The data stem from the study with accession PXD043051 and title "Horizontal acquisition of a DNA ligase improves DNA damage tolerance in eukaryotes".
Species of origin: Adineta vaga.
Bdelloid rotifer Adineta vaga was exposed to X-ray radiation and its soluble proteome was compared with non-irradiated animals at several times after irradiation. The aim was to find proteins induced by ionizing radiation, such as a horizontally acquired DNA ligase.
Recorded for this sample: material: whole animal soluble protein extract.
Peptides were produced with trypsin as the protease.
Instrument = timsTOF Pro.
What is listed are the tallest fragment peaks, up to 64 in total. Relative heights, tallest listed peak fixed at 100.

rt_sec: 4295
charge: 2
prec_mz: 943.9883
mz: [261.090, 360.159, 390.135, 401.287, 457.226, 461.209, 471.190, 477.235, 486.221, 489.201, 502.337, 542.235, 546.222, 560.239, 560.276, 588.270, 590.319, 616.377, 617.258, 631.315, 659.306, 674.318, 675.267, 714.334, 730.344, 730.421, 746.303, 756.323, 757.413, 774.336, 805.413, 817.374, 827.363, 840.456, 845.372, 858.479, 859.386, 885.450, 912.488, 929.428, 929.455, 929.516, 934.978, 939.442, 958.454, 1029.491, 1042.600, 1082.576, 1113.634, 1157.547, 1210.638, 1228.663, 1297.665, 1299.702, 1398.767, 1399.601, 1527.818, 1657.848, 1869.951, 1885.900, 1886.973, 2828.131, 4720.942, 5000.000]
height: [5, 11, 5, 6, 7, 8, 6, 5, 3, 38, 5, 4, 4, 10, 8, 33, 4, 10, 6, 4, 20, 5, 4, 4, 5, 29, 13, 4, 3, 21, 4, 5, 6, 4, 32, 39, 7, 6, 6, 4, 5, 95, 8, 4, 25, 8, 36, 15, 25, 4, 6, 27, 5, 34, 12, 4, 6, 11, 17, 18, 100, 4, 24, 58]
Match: VEMEVADAIAQNNTLLR (prob. 0.80); else VEMEVADAIAQNNTILR (prob. 0.20)
Measured neutral mass: 1885.962 Da
Peak annotations (top candidate): 1886.97 [precursor], 929.52 [y8], 858.48 [y7], 489.20 [b4], 1042.60 [y9], 1299.70 [y12], 588.27 [b5], 845.37 [b8], 730.42 [y6], 1228.66 [y11], 958.45 [b9], 1113.63 [y10], 774.34 [b7], 659.31 [b6], 1398.77 [y13], 360.16 [b3], 616.38 [y5], 560.28 [a5], 934.98 [precursor-H2O++], 1029.49 [b10], 461.21 [a4], 912.49 [y8-NH3], 471.19 [b4-H2O], 401.29 [y3], 1527.82 [y14], 885.45 [y16-H2O++], 827.36 [b8-H2O], 502.34 [y4], 390.14 [internal EME], 817.37 [a8], 261.09 [internal EM], 1157.55 [b11], 631.32 [a6], 756.32 [b7-H2O]